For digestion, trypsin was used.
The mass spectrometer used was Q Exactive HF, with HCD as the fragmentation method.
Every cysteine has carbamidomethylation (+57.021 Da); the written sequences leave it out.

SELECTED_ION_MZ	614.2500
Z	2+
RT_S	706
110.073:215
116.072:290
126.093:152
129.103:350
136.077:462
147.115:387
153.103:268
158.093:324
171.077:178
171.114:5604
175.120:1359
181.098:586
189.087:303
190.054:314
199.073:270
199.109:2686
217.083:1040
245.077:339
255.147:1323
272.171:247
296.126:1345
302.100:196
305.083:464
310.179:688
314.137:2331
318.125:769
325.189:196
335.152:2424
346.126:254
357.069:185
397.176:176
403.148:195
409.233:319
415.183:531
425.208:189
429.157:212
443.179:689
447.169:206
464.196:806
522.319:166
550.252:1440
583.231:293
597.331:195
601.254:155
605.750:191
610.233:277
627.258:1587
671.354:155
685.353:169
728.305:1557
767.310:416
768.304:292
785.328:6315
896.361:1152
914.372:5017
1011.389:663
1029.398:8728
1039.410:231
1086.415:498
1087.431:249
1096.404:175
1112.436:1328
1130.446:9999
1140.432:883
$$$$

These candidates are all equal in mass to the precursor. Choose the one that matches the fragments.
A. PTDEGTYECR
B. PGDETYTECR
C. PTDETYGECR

Option: A; peptide: PTDEGTYECR. Matched fragment ions of the b and y series: 13 for A, 6 for B and 10 for C.

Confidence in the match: very strong, 99%
Interpreted peaks:
ion	m/z
imm Y	136.077
y1-NH3	158.093
a2	171.114
y1	175.120
b2-H2O	181.098
int(TD-CO)	189.087
int(TD-H2O)	199.073
b2	199.109
int(TD)	217.083
int(DE)	245.077
b3-H2O	296.126
int(DEG)	302.100
b3	314.137
y2-NH3	318.125
y2	335.152
int(TDE)	346.126
int(TDEG)	403.148
a4	415.183
b4	443.179
y3-NH3	447.169
y3	464.196
b6	601.254
y4-NH3	610.233
y4	627.258
y5	728.305
y6-NH3	768.304
y6	785.328
y7-H2O	896.361
y7	914.372
y8-H2O	1011.389
y8	1029.398
y9-H2O	1112.436
y9	1130.446